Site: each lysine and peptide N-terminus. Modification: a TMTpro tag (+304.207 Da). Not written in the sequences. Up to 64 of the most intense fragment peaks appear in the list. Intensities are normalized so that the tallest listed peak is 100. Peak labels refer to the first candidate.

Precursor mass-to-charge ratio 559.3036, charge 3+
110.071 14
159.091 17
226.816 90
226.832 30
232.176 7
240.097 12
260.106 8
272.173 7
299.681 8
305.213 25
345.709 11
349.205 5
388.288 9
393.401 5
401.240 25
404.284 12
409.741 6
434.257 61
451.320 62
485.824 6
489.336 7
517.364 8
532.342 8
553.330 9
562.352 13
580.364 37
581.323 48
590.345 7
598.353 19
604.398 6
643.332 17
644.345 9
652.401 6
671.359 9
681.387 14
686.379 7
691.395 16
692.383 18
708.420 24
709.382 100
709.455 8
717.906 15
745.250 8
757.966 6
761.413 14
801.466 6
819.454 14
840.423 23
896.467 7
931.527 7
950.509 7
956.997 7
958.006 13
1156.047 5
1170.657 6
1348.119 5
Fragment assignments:
451.320	y1
580.364	y2
708.420	y3
434.257	b1
581.323	b2
709.382	b3
840.423	b4
562.352	y2-H2O
691.395	y3-NH3
345.709	y3-H2O²⁺
819.454	y4-NH3
409.741	y4-H2O²⁺
553.330	a2
681.387	a3
260.106	QM internal
305.213	whole tag
Likeliest peptide: EFQMQQEK
Posterior probability: 99%
Mods: only the fixed ones
Monoisotopic mass: 1674.8896 Da
Precursor neutral mass: 1674.889 Da

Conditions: Proteolysis: trypsin. Recorded on Orbitrap Fusion Lumos.